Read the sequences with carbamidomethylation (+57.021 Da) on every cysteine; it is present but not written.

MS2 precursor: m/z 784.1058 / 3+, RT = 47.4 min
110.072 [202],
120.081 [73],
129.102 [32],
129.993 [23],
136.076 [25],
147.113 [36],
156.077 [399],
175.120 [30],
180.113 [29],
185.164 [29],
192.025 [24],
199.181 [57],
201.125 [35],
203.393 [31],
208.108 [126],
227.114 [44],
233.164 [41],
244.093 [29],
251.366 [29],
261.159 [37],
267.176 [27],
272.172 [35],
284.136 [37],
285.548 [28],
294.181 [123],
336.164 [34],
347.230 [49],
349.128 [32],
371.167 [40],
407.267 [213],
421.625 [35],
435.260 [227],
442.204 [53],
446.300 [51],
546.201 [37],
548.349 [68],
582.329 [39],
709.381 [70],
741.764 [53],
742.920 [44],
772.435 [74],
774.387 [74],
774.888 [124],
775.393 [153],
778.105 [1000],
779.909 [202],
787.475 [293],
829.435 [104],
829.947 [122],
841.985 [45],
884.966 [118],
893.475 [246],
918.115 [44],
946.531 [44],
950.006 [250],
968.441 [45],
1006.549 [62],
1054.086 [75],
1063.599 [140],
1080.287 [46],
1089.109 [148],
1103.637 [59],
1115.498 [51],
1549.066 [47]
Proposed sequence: QPLLLQVSVQREHLGPLASGAH (probable, 90%)
Modifications: none
Formula: C104H172N32O30
Calculated monoisotopic mass: 2349.2917 Da
Precursor error: +1.6 ppm
Intensity explained: 56%
Bond coverage: 10 of 21
Observed mass: 2349.296 Da
Fragment assignments: parent-H2O^3+ at 778.105, y1 at 156.077, y18^2+ at 950.006, y17^2+ at 893.475, b4-NH3 at 435.260, y15^2+ at 779.909, imm H at 110.072, b21-H2O^2+ at 1089.109, b2-H2O at 208.108, y17-NH3^2+ at 884.966, y16^2+ at 829.435, b20-NH3^2+ at 1054.086, b5-NH3 at 548.349, y19^2+ at 1006.549, y5 at 442.204, y2 at 227.114, b17-NH3^2+ at 946.531, y4 at 371.167, y3 at 284.136

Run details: This sample is of Homo sapiens origin. The experiment used HCD for fragmentation.